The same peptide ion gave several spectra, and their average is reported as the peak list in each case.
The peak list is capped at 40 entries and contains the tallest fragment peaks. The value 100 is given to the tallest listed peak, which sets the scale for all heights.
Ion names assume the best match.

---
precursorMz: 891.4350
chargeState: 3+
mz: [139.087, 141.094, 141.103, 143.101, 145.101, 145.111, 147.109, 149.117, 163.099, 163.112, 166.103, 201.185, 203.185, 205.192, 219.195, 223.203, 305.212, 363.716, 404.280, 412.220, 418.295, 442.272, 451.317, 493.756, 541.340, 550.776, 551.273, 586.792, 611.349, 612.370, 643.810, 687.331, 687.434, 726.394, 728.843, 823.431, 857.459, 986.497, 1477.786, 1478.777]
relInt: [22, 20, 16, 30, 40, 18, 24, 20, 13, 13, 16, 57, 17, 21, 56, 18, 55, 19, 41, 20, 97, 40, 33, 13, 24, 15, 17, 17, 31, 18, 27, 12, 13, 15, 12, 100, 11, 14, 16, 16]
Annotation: 451.317: y(1)+ +K(itraq8); 611.349: y(2)+ +C(cam); 823.431: y(4)+ +PD; 412.220: y(4)++; 442.272: b(1)+ +(itraq8)-H; 541.340: b(2)+ +V; 612.370: b(3)+ +A; 363.716: b(4)++ +N; 857.459: b(5)+ +M; 986.497: b(6)+ +E; 493.756: b(6)++; 551.273: b(7)++ +N(deam); 586.792: b(8)++ +A; 643.810: b(9)++ +N; 687.331: b(10)++ +S; 728.843: b(11)-H2O++; 305.212: intact tag
Potential peptides:
1) (itraq8)-HVANMEN(deam)ANSTEFVPDC(cam)K(itraq8)	75%
2) (itraq8)-HVANMENAN(deam)STEFVPDC(cam)K(itraq8)	20%
From protein: CTP synthase (pyrG, P0A7E5)
Residues: 392-409
Organism: Escherichia coli

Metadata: The sample derives from Escherichia coli. Fragmentation was carried out by HCD.